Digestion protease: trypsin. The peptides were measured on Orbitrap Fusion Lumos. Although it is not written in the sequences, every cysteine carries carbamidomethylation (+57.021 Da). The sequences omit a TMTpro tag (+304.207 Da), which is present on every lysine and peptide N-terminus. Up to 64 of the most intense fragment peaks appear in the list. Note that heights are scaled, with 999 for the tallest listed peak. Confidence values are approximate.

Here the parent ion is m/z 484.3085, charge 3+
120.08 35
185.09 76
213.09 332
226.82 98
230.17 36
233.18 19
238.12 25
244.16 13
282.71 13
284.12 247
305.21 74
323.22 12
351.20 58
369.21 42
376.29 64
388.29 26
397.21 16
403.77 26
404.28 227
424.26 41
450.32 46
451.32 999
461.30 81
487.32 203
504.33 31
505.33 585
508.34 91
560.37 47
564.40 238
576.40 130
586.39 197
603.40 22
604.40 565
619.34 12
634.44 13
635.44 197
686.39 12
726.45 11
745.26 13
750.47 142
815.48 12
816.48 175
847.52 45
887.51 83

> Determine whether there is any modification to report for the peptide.
No, none.

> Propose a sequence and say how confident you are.
1. VTVPDAIK, almost certain

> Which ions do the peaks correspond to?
{"185.09": "int PD-CO", "213.09": "int PD", "282.71": "y2^2", "284.12": "int PDA", "305.21": "whole tag", "376.29": "a1", "397.21": "int PDAI", "404.28": "b1", "424.26": "y5^2", "451.32": "y1", "487.32": "b2-H2O", "505.33": "b2", "564.40": "y2", "576.40": "a3", "586.39": "b3-H2O", "604.40": "b3", "635.44": "y3", "750.47": "y4", "816.48": "b5", "847.52": "y5", "887.51": "b6"}

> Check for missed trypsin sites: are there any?
Zero.

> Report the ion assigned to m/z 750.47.
Assignment for m/z 750.47: y4, i.e. the last 4 residues (DAIK), charge 1+.

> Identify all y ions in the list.
y1, y2, y3, y4 and y5.

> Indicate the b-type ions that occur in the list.
b1, b2, b3, b5 and b6.